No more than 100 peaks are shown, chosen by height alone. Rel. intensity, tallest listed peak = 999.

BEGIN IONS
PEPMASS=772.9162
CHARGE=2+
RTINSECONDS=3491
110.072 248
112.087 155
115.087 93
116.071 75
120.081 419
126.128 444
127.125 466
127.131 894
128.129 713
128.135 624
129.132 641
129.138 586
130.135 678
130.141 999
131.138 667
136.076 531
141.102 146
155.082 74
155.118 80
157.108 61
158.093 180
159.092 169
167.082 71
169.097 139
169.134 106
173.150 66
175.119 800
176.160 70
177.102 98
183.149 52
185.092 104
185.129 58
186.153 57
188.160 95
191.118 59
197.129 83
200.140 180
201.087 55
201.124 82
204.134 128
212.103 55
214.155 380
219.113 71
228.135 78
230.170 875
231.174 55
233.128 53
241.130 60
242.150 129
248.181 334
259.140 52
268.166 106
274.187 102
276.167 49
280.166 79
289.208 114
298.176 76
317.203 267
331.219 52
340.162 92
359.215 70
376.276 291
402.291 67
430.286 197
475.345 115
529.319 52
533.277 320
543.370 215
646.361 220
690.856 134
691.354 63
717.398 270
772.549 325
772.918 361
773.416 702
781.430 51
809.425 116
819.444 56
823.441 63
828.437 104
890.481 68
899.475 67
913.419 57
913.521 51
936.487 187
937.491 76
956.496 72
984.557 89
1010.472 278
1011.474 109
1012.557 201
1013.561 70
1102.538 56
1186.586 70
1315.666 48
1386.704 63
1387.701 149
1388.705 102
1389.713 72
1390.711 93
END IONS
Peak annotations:
175.119	y_1
828.437	y_7
899.475	y_8
1012.557	y_9
317.203	b_1
533.277	b_3
646.361	b_4
717.398	b_5
913.521	b_7
984.557	b_8
157.108	y_1-H2O
158.093	y_1-NH3
289.208	a_1
772.918	precursor++
268.166	internal APV
112.087	R-NH3 immonium
159.092	W immonium
230.170	cleaved tag
126.128	reporter ion
127.125	reporter ion
127.131	reporter ion
128.129	reporter ion
128.135	reporter ion
129.132	reporter ion
129.138	reporter ion
130.135	reporter ion
130.141	reporter ion
131.138	reporter ion
231.174	cleaved tag isotope
1013.561	y_9 isotope
Leading candidate: [TMT6plex]-STDLAPVAWAER, very high, 99%
Chemical formula: C66[13C]4H110N17[15N]O21 | Theoretical neutral mass: 1543.8197 Da | Explained intensity: 56% | Cleavages seen: 7 of 11 | From protein: Inositol monophosphate family protein (Synpcc7942_1763, Q31MC6) | Organism: Synechococcus elongatus | Precursor neutral mass: 1543.818 Da

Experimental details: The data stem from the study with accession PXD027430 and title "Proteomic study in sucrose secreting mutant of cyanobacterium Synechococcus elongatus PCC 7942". The sample was obtained from Synechococcus elongatus PCC 7942 = FACHB-805. Sample details: strain: PCC 7942. The digest was prepared with trypsin. Instrument of acquisition: Q Exactive HF.